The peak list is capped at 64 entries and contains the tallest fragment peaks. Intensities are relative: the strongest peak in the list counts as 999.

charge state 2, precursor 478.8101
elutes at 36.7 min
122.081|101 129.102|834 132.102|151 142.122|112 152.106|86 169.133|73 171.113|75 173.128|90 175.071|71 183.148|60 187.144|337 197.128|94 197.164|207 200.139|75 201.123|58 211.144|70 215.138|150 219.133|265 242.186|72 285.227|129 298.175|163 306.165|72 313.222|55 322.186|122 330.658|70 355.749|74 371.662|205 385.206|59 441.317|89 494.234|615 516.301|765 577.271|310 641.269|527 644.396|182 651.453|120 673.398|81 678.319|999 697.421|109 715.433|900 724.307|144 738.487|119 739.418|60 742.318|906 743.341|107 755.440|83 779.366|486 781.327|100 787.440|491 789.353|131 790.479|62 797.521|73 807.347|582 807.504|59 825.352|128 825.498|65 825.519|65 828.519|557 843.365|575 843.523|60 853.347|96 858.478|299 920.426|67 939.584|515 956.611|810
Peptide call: KIAKPLSSL (65%); or KLAKPLSSL (35%)
Mass alone cannot separate the I and L versions.
Peak assignments, taking the likeliest candidate:
122.081|101 [?] 129.102|834 [?] 132.102|151 [y1] 142.122|112 [?] 152.106|86 [?] 169.133|73 [?] 171.113|75 [?] 173.128|90 [?] 175.071|71 [?] 183.148|60 [?] 187.144|337 [?] 197.128|94 [?] 197.164|207 [?] 200.139|75 [?] 201.123|58 [y2-H2O] 211.144|70 [?] 215.138|150 [?] 219.133|265 [y2] 242.186|72 [b2] 285.227|129 [a3] 298.175|163 [PLS internal] 306.165|72 [y3] 313.222|55 [b3] 322.186|122 [?] 330.658|70 [?] 355.749|74 [?] 371.662|205 [?] 385.206|59 [PLSS internal] 441.317|89 [b4] 494.234|615 [?] 516.301|765 [y5] 577.271|310 [?] 641.269|527 [?] 644.396|182 [y6] 651.453|120 [b6] 673.398|81 [?] 678.319|999 [?] 697.421|109 [y7-H2O] 715.433|900 [y7] 724.307|144 [?] 738.487|119 [b7] 739.418|60 [?] 742.318|906 [?] 743.341|107 [?] 755.440|83 [?] 779.366|486 [?] 781.327|100 [?] 787.440|491 [?] 789.353|131 [?] 790.479|62 [?] 797.521|73 [a8] 807.347|582 [?] 807.504|59 [b8-H2O] 825.352|128 [?] 825.498|65 [?] 825.519|65 [b8] 828.519|557 [y8] 843.365|575 [?] 843.523|60 [?] 853.347|96 [?] 858.478|299 [?] 920.426|67 [?] 939.584|515 [?] 956.611|810 [prec]

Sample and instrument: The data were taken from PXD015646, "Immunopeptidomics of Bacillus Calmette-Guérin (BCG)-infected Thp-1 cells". Recorded for this sample: organism: Homo sapiens infected with Mycobacterium bovis BCG; strain: THP-1; material: macrophage-like cells (PMA-differentiated); treatment: infection with BCG-GFP; extract: HLA class I-bound peptides (W6/32 immunoprecipitation); fraction: pooled odd HPLC fractions. Keep in mind that nobody digested this sample with a protease before measuring it. Source instrument: Orbitrap Fusion Lumos.